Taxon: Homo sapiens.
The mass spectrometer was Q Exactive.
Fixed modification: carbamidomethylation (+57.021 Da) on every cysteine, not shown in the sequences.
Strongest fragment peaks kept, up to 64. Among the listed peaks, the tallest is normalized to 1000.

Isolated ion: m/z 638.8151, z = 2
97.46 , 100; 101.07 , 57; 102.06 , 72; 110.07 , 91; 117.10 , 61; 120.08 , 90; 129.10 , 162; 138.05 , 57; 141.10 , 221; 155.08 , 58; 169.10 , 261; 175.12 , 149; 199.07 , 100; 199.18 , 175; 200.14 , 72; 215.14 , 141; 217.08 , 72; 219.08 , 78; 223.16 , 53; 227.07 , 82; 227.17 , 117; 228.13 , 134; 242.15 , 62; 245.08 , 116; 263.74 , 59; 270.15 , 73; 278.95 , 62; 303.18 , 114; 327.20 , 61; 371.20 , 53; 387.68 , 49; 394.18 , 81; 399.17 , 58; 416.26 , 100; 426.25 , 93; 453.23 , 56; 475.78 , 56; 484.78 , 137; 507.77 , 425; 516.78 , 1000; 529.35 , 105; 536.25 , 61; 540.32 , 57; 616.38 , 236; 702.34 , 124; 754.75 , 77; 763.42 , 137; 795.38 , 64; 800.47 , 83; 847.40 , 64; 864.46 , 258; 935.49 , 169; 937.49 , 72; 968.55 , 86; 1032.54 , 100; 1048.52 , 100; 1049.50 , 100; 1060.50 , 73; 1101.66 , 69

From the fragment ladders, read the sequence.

Precursor: m/z 638.8151; charge: 2+; neutral mass: 1275.616 Da.

We read the y series from the C-terminus, starting from water plus a proton (19.018):
y1 175.12: +156.10 = R
y2 303.18: +128.06 = Q
y3 416.26: +113.08 = L/I
y4 529.35: +113.09 = L/I
y5 616.38: +87.03 = S
y6 763.42: +147.04 = M(+15.99)
y7 864.46: +101.04 = T
y8 935.49: +71.03 = A
y9 1032.54: +97.05 = P
Last y -> MH+ (whole peptide): 244.08 = perhaps D + E, or M(+15.99) + P (order unknown)

What the steps support is [244.08 Da]PATM[Oxidation]SLLQR; they leave the rest open. L is written for L/I.

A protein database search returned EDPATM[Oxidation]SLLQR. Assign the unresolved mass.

ED weighs 244.070, for the gap of 244.08.
Calculated mass 1275.613 Da; observed 1275.616 Da.

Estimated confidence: 99%
Ions assigned: y1 175.12, y2 303.18, y3 416.26, y4 529.35, y5 616.38, y6 763.42, y7 864.46, y8 935.49, y9 1032.54, y9^2 516.78, b2 245.08, y7-CH4SO 800.47, y9-CH4SO 968.55, y9-CH4SO^2 484.78, y9-H2O^2 507.77, b2-H2O 227.07, a1 102.06, a2 217.08, int(PA-CO) 141.10, int(PA) 169.10, int(LL-CO) 199.18, int(LL) 227.17, int(LQ) 242.15, int(PAT) 270.15, immonium Q 101.07